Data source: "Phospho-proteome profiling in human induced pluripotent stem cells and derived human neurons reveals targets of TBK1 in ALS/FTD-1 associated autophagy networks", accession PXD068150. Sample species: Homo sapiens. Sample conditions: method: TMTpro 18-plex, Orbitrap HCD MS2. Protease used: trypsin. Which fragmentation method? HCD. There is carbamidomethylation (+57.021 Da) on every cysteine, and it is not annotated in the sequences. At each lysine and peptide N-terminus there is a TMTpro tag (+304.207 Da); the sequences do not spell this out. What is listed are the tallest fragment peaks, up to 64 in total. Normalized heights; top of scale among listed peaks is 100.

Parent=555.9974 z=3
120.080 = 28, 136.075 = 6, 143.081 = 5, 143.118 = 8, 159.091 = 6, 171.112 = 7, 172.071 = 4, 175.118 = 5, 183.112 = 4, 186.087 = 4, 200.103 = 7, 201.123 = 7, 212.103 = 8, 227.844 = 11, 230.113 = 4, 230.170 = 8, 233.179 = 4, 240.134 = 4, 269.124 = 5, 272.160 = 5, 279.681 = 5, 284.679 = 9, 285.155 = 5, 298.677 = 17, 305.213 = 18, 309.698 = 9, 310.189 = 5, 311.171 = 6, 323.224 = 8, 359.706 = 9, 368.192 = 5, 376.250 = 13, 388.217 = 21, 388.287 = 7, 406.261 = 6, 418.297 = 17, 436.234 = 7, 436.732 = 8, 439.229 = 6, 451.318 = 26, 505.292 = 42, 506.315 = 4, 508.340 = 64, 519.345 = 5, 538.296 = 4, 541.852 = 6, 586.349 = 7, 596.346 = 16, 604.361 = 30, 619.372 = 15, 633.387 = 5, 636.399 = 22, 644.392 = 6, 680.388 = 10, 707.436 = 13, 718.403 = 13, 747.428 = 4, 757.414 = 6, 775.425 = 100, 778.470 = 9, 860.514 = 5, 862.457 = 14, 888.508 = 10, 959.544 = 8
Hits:
* AEVNGLAAQGK [0.99]
Chemical formula: C60[13C]14H126N16[15N]4O22
Theoretical neutral mass: 1664.9707 Da
Mass error: -0.2 ppm
Explained intensity: 59%
Order not shown by the fragments: none
Peak identities:
mz,ion
143.081,int(AA)
143.118,int(GL-CO)
171.112,int(GL)
172.071,int(NG)
186.087,int(QG)
200.103,int(AQ)
285.155,int(NGL)
305.213,tag ion
310.189,y3-NH3 2+
376.250,b1
451.318,y1
505.292,b2
508.340,y2
586.349,b3-H2O
604.361,b3
619.372,y3-NH3
636.399,y3
707.436,y4
718.403,b4
747.428,a5
757.414,b5-H2O
775.425,b5
778.470,y5
860.514,a6
888.508,b6
959.544,b7